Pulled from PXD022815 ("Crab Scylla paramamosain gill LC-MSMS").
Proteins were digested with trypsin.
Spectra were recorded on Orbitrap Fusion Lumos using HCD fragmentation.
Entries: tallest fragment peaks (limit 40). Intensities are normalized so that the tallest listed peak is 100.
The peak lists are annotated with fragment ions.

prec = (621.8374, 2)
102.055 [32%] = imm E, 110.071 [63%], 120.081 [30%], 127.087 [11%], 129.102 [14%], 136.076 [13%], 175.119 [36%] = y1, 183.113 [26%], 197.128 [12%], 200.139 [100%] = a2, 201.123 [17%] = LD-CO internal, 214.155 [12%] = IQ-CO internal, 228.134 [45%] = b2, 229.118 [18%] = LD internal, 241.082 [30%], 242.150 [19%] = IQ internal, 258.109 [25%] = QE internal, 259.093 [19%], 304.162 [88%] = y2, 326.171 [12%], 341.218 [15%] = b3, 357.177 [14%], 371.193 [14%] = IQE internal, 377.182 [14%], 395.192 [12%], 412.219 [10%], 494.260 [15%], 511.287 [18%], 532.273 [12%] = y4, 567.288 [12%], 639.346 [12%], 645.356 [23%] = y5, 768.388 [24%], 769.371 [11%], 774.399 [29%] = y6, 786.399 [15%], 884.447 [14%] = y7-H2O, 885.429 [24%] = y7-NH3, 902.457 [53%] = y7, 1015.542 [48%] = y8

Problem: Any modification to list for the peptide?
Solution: No reportable modification.

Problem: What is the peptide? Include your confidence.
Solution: NLIQELLDER 99%

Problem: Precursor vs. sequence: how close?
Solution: The calculated m/z comes out at 621.8381, for an error of -1.1 ppm.

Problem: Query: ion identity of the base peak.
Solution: Identity of m/z 200.139: a2 - the first 2 residues (NL), charge 1+, minus CO.

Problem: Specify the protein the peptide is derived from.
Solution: Phosphoribosylformylglycinamidine synthase (O3P69_011668, A0AAW0TAH1), residues 850 to 859.